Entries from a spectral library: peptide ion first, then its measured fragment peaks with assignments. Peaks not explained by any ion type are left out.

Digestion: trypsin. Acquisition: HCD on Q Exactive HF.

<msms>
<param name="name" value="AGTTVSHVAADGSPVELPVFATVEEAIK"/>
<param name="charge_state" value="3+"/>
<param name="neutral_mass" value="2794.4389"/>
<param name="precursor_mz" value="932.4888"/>
<mz_values>120.081 129.102 130.086 147.113 169.134 183.150 185.092 197.129 201.123 211.145 260.197 326.171 344.199 439.254 568.767 589.318 602.330 617.299 626.304 675.832 688.383 753.393 789.429 824.429 860.477 895.462 1007.543 1010.487 1106.597 1136.532 1154.546 1203.663 1316.724 1350.670 1445.775 1479.710 1592.792</mz_values>
<intensity_values>2642 2080 1065 1525 4376 584 794 3755 831 780 564 3981 610 1064 983 649 1411 1009 850 539 797 1373 1082 1470 1357 1309 2821 773 597 3386 3417 10000 1001 782 780 1148 1458</intensity_values>
<ion>"immonium F" "y1-H2O" "y1-NH3" "y1" "internal PV-CO" "internal LP-CO" "internal SP" "internal PV" "internal TV" "internal LP" "y2" "internal PVE" "internal PVF" "internal PVEL" "b13-H2O^2" "y5" "y11^2" "b14-H2O^2" "b14^2" "b15^2" "y6" "b8" "y7" "b9" "y8" "b10" "y9" "b11" "y10" "b13-H2O" "b13" "y11" "y12" "b15" "y13" "b16" "b17"</ion>
</msms>
Match probability: 0.99

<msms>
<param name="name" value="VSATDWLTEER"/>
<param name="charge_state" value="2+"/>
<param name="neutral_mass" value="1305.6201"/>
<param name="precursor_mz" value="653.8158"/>
<mz_values>159.092 159.113 169.097 175.119 187.108 240.134 258.146 304.161 341.183 534.251 647.340 833.418 948.437 1049.490 1120.529 1207.558</mz_values>
<intensity_values>4898 2748 3473 10000 2678 3005 2112 2006 2028 3481 3078 5680 4132 2542 2492 2215</intensity_values>
<ion>"immonium W" "a2" "b2-H2O" "y1" "b2" "b3-H2O" "b3" "y2" "b4-H2O" "y4" "y5" "y6" "y7" "y8" "y9" "y10"</ion>
</msms>
Match probability: 0.99

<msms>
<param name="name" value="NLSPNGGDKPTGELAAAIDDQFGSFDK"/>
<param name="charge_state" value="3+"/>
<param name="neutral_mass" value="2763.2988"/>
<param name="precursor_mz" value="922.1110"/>
<mz_values>120.081 129.102 130.087 147.113 200.140 211.108 212.104 228.134 262.140 297.158 298.140 315.165 385.173 409.212 441.173 496.242 553.263 640.316 690.840 700.327 726.354 828.395 943.416 1058.443 1171.527 1225.578 1242.572 1269.092 1295.613 1313.611 1384.625</mz_values>
<intensity_values>1427 2039 735 870 5562 2484 1146 10000 923 698 865 2693 755 969 1193 1005 2527 1136 734 1823 989 1294 2338 5908 4363 3013 6841 1082 768 3774 1321</intensity_values>
<ion>"immonium F" "y1-H2O" "y1-NH3" "y1" "a2" "b2-NH3" "internal PN" "b2" "y2" "b3-H2O" "b3-NH3" "b3" "internal PTGE" "y3" "internal PNGGD" "y4" "y5" "b7" "b14^2" "y6" "b15^2" "y7" "y8" "y9" "y10" "y24^2" "y11" "y25^2" "y12-H2O" "y12" "y13"</ion>
</msms>
Match probability: 0.99

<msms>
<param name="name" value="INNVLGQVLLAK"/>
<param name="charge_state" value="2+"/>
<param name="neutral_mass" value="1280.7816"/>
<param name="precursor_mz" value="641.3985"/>
<mz_values>129.102 130.086 147.112 200.139 201.122 211.109 218.150 228.134 285.156 325.152 328.160 331.235 342.177 398.240 444.319 543.387 611.357 728.466 841.552 940.624 1054.664</mz_values>
<intensity_values>2805 1156 2527 1464 1242 1359 2522 8452 1376 983 2148 2332 7163 2207 1936 1229 963 7383 10000 1691 2546</intensity_values>
<ion>"y1-H2O" "y1-NH3" "y1" "a2" "y2-NH3" "b2-NH3" "y2" "b2" "internal GQV" "b3-NH3" "internal NNV" "y3" "b3" "internal VLGQ" "y4" "y5" "b6" "y7" "y8" "y9" "y10"</ion>
</msms>
Match probability: 0.99

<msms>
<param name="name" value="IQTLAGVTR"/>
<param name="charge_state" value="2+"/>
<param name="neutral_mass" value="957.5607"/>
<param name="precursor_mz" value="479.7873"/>
<mz_values>129.066 129.102 157.097 158.092 173.128 175.119 183.113 197.129 201.124 215.139 225.123 228.135 230.113 242.150 276.165 286.176 325.188 326.172 343.199 414.237 432.256 503.293 616.379 699.415 717.426 827.470 828.460 845.477</mz_values>
<intensity_values>613 2559 1473 423 321 2113 408 428 316 584 1310 407 453 2983 397 310 793 539 779 1116 2211 3550 2498 451 10000 431 1143 1018</intensity_values>
<ion>"internal AG" "internal GV-CO" "internal GV" "y1-NH3" "internal VT-CO" "y1" "internal VT-H2O" "internal TL-H2O" "internal VT" "internal TL" "b2-NH3" "internal AGV" "internal QT" "b2" "y2" "internal TLA" "b3-H2O" "b3-NH3" "b3" "y8-H2O^2" "y4" "y5" "y6" "y7-H2O" "y7" "y8-H2O" "y8-NH3" "y8"</ion>
</msms>
Match probability: 0.99

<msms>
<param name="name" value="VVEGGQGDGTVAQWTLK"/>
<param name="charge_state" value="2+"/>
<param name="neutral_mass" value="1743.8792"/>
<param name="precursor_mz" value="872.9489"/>
<mz_values>129.102 130.086 147.113 159.092 171.149 186.087 199.144 201.124 215.139 229.117 243.108 260.197 328.187 343.160 361.245 372.150 547.323 570.287 658.355 675.382 742.333 746.419 845.492 946.541 1003.558 1118.583 1157.584 1175.604 1286.640 1303.656 1360.685 1417.709 1529.733 1546.756</mz_values>
<intensity_values>2139 1200 3165 1168 10000 1836 7214 722 1163 1186 2372 2088 1160 931 3120 1444 4412 828 929 2242 696 5655 2853 1187 5142 2161 839 6752 912 814 1674 3386 864 1670</intensity_values>
<ion>"y1-H2O" "y1-NH3" "y1" "immonium W" "a2" "internal GQ" "b2" "internal TV" "internal TL" "internal VE" "internal GGQ" "y2" "b3" "internal VEGG" "y3" "internal EGGQ" "y4" "b6" "y5-NH3" "y5" "b8" "y6" "y7" "y8" "y9" "y10" "y11-H2O" "y11" "y12-NH3" "y12" "y13" "y14" "y15-NH3" "y15"</ion>
</msms>
Match probability: 0.99